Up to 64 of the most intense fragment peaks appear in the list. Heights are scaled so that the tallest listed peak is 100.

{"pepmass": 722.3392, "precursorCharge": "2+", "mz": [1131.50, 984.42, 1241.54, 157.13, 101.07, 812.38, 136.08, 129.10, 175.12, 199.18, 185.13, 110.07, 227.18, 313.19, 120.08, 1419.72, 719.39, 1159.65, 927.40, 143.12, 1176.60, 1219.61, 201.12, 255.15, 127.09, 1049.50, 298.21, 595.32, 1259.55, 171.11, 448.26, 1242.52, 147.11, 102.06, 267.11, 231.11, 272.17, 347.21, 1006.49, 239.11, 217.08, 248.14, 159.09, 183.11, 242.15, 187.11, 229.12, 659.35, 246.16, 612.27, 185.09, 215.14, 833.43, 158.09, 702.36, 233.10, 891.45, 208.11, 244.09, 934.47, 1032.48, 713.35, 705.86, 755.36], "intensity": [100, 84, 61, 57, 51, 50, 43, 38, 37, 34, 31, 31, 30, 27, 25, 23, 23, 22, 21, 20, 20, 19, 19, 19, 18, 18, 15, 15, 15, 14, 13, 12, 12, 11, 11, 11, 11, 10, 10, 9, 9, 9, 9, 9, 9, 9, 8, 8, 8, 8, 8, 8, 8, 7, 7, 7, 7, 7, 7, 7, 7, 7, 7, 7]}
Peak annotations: 101.07 Imm-Q, 120.08 Imm-F, 157.13 a2, 158.09 y1-NH3, 175.12 y1, 185.13 b2, 242.15 IQ internal, 246.16 y2, 313.19 b3, 347.21 y3, 448.26 y4, 595.32 y5, 755.36 y6, 812.38 y7, 927.40 y8, 984.42 y9, 1131.50 y10, 1241.54 y11-H2O, 1242.52 y11-NH3, 1259.55 y11
ID: AIQFGDGC[Carbamidomethyl]FTTAR - firm, 99%
Calculated mass: 1442.6612 Da; Share of listed intensity explained: 50%; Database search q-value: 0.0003; Residues whose order the peaks leave open: A1-I2

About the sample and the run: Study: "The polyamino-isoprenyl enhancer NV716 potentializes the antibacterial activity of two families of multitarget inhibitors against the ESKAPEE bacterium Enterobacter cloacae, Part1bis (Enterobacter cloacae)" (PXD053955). Species of origin: Enterobacter cloacae. Recorded for this sample: strain: ATCC 23355; material: cell lysate; extract: streptavidin enrichment of click-labelled proteins. For digestion, trypsin was used. These spectra were measured on Q Exactive Plus. Charge deconvolution was applied to those fragments whose charge was readable.